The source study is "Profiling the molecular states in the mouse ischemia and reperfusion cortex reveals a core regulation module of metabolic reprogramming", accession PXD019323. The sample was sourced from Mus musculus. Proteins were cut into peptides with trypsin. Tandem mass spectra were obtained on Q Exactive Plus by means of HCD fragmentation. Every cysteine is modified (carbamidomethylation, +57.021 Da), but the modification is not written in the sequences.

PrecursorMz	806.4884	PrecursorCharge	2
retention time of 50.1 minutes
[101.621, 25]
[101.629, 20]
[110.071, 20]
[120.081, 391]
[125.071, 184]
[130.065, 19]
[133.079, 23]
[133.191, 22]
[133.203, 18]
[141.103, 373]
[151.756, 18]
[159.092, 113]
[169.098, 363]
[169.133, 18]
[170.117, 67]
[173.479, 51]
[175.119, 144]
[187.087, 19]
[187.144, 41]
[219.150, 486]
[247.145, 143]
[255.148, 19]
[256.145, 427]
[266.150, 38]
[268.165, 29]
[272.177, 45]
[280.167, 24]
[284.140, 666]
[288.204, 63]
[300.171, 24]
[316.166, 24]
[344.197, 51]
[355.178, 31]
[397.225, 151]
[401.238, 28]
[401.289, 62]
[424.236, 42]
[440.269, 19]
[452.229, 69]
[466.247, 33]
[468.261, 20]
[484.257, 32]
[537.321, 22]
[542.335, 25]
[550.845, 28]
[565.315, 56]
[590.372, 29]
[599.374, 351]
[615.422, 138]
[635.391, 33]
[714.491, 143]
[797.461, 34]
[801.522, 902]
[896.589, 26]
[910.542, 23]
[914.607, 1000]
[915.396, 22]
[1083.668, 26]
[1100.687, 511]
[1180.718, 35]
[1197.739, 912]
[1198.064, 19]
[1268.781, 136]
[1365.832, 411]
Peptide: FVPAPWLSVK(+86.04)LLR [highly likely]
Modified residues: hydroxyisobutyrylation on K10
Theoretical neutral mass: 1610.9548 Da
Precursor mass error: +4.6 ppm
Cleavages seen: 11 of 12
Neutral mass: 1610.962 Da
Peptide ends: one end was not made by the enzyme
Order not shown by the fragments: F1-V2
Peak annotations: 175.119 y1, 288.204 y2, 401.289 y3, 615.422 y4, 714.491 y5, 801.522 y6, 914.607 y7, 1100.687 y8, 550.845 y8^2, 1197.739 y9, 599.374 y9^2, 1268.781 y10, 1365.832 y11, 247.145 b2, 344.197 b3, 896.589 y7-H2O, 1083.668 y8-NH3, 542.335 y8-NH3^2, 1180.718 y9-NH3, 590.372 y9-H2O^2, 397.225 b4-H2O, 219.150 a2, 141.103 int. PA-CO, 169.098 int. PA, 256.145 int. PW-CO, 266.150 int. PAP, 268.165 int. VPA, 272.177 int. WL-CO, 284.140 int. PW, 300.171 int. WL, 355.178 int. APW, 401.238 int. SVK(+86.04), 452.229 int. PAPW, 468.261 int. APWL, 484.257 int. PWLS, 565.315 int. PAPWL, 797.461 int. PWLSVK(+86.04), 120.081 imm(F), 159.092 imm(W)